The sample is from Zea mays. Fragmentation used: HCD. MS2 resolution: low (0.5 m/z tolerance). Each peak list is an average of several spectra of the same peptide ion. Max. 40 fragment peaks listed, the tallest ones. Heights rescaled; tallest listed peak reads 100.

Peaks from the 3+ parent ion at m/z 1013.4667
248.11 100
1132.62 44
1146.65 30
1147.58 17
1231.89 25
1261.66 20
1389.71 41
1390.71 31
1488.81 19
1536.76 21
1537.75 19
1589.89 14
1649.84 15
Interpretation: SC(cam)ISEGAIIEDTLLM(ox)GADYYETEADKK
Assignment confidence: strong
Calculated mass: 3037.3784 Da
Share of listed intensity explained: 81%
Bond coverage: 6 of 26
Order not fixed by the main ion series: S1-C2, I3-E5, G6-L14, G16-A17, Y19-K27
Fragment matches: 248.11 is b(2), 1146.65 is y(9), 1147.58 is y(9) isotope, 1231.89 is y(22)++, 1261.66 is y(10), 1389.71 is y(12), 1390.71 is y(12) isotope, 1536.76 is y(13), 1537.75 is y(13) isotope, 1649.84 is y(14) or b(15)